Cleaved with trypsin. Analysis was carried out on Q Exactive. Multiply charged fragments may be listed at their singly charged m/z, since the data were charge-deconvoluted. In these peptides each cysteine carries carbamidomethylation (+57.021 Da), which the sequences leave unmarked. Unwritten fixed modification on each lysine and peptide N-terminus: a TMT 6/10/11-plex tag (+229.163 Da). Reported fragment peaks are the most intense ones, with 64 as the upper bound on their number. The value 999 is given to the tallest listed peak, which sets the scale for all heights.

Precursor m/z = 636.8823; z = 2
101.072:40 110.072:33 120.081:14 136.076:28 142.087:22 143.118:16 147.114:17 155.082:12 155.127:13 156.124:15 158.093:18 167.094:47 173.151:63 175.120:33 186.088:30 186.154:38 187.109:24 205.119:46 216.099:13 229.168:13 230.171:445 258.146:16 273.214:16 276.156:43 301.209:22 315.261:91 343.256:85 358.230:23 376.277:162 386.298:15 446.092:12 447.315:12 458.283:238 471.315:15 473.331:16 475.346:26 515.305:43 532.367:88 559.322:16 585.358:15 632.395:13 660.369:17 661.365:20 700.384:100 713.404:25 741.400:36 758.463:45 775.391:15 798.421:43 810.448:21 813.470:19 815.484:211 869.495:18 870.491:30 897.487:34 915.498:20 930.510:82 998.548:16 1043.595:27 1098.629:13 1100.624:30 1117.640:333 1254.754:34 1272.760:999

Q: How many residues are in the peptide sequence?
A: It has 8 residues.

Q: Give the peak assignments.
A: 376.277 y1 +K, 475.346 y2 +V, 532.367 y3 +G, 758.463 y5 +PE, 815.484 y6 +G, 930.510 y7 +D, 343.256 b1 +I, 458.283 b2 +D, 515.305 b3 +G, 741.400 b5 +PE, 798.421 b6 +G, 897.487 b7 +V, 315.261 a1, 713.404 a5, 869.495 a7, 1272.760 precursor, 230.171 intact tag

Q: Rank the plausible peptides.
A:
  IDGPEGVK, 0.99

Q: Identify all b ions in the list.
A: b1, b2, b3, b5, b6 and b7.

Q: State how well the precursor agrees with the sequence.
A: The calculated m/z is 636.8818, so the error is +0.7 ppm.

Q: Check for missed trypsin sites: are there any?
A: Zero.